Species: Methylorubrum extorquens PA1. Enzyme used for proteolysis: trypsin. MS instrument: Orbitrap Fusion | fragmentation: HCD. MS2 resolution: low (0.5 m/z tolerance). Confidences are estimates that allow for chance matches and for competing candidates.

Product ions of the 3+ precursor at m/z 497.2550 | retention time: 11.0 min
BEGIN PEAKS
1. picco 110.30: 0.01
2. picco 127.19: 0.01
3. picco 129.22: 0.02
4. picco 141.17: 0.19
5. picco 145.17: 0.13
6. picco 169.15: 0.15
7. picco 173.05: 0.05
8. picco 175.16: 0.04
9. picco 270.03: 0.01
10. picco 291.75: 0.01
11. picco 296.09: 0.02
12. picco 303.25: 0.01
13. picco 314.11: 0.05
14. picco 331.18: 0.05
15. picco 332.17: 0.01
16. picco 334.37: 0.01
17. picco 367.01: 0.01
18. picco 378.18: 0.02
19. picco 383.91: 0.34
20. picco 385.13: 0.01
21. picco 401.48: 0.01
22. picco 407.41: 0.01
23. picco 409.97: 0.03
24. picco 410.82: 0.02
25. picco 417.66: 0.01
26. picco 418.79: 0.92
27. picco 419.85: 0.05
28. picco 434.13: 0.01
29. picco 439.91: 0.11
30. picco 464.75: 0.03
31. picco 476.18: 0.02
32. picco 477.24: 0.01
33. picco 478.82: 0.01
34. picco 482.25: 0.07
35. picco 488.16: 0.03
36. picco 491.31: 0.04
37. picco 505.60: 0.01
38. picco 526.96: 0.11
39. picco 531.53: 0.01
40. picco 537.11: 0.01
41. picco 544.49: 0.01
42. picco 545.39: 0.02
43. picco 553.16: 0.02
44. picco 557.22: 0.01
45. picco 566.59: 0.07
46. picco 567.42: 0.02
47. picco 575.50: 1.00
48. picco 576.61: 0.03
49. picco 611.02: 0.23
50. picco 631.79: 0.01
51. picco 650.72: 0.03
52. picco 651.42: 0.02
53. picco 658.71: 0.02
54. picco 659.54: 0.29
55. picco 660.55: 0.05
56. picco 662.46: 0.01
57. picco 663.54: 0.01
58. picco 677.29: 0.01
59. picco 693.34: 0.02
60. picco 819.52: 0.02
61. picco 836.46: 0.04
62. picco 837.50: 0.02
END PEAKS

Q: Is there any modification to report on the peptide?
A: Nope.

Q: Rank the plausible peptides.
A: TAPAPTDPAHAERR 0.99

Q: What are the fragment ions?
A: 145.17 (a2), 173.05 (b2), 175.16 (y1), 314.11 (y2-NH3), 331.18 (y2), 383.91 (y10^3), 418.79 (y7^2), 439.91 (y12^3), 476.18 (y8^2), 491.31 (precursor-H2O^3), 526.96 (y9^2), 575.50 (y10^2), 611.02 (y11^2), 659.54 (y12^2), 836.46 (y7), 837.50 (y7 M+1)

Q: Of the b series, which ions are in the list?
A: b2.

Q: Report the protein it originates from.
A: Glycerate kinase (KEC54_15440, A0AAX3WA75), residues 2 to 15 (not unique: other genes encoding it, 2).

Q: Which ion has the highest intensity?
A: The peak at m/z 575.50 is the ion y10^2, which here means the last 10 residues (PTDPAHAERR), charge 2+.

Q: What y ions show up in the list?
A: y1, y2, y7, y8, y9, y10, y11 and y12.